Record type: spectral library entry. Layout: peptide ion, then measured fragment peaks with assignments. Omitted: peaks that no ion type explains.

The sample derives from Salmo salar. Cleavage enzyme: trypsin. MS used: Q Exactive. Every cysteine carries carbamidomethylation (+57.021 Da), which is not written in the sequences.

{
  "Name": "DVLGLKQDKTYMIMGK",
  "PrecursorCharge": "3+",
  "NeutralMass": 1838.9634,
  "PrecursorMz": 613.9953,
  "masses": [186.124,187.107,204.134,215.102,335.174,448.261,579.296,631.353,742.360,1086.526,1214.594],
  "heights": [8,100,30,32,32,9,11,13,12,7,7],
  "annotation": ["y2-H2O","a2","y2","b2","y3","y4","y5","b11++","y6","y9","y10"]
}
Assignment confidence: 0.99

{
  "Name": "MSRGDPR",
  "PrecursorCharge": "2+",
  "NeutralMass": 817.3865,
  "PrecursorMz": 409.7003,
  "masses": [272.171,432.201,547.227,600.314],
  "heights": [100,5,4,1],
  "annotation": ["y2","b4","b5","y5"]
}
Assignment confidence: 0.98